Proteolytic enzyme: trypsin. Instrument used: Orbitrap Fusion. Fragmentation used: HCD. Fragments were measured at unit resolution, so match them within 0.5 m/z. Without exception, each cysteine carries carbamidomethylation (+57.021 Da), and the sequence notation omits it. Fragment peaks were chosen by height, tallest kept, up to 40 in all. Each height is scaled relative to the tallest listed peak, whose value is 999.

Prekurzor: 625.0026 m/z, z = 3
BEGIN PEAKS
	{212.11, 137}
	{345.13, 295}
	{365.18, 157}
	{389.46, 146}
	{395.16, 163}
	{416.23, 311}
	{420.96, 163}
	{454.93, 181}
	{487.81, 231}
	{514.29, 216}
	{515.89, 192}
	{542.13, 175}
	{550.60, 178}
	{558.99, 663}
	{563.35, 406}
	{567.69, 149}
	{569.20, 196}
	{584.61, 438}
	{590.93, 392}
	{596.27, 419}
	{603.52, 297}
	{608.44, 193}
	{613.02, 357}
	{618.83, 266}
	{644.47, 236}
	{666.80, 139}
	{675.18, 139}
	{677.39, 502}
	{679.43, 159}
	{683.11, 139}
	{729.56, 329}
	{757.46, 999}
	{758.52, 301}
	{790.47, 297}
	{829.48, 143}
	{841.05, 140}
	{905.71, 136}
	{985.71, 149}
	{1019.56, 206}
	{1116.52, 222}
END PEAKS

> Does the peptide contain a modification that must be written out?
No modification to report.

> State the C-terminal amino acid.
Arginine, symbol R.

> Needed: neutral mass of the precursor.
That works out to 1871.986 Da: (m/z − 1.00728) × 3.

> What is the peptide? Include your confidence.
TRIDGTLPNDLNFAGIR
Est. probability: 0.99

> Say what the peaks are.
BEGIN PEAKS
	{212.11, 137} [unassigned]
	{345.13, 295} [y(3)]
	{365.18, 157} [unassigned]
	{389.46, 146} [unassigned]
	{395.16, 163} [unassigned]
	{416.23, 311} [y(4)]
	{420.96, 163} [unassigned]
	{454.93, 181} [unassigned]
	{487.81, 231} [unassigned]
	{514.29, 216} [unassigned]
	{515.89, 192} [unassigned]
	{542.13, 175} [b(10)++]
	{550.60, 178} [unassigned]
	{558.99, 663} [y(10)++]
	{563.35, 406} [y(5)]
	{567.69, 149} [unassigned]
	{569.20, 196} [unassigned]
	{584.61, 438} [unassigned]
	{590.93, 392} [unassigned]
	{596.27, 419} [unassigned]
	{603.52, 297} [unassigned]
	{608.44, 193} [unassigned]
	{613.02, 357} [unassigned]
	{618.83, 266} [unassigned]
	{644.47, 236} [b(6)]
	{666.80, 139} [unassigned]
	{675.18, 139} [unassigned]
	{677.39, 502} [y(6)]
	{679.43, 159} [unassigned]
	{683.11, 139} [unassigned]
	{729.56, 329} [b(13)++]
	{757.46, 999} [b(7)]
	{758.52, 301} [b(7) iso1]
	{790.47, 297} [y(7)]
	{829.48, 143} [unassigned]
	{841.05, 140} [b(16)-H2O++]
	{905.71, 136} [unassigned]
	{985.71, 149} [unassigned]
	{1019.56, 206} [y(9)]
	{1116.52, 222} [y(10)]
END PEAKS

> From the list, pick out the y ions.
y3, y4, y5, y6, y7, y9 and y10.

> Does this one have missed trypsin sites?
The number of missed sites is 1: after R2.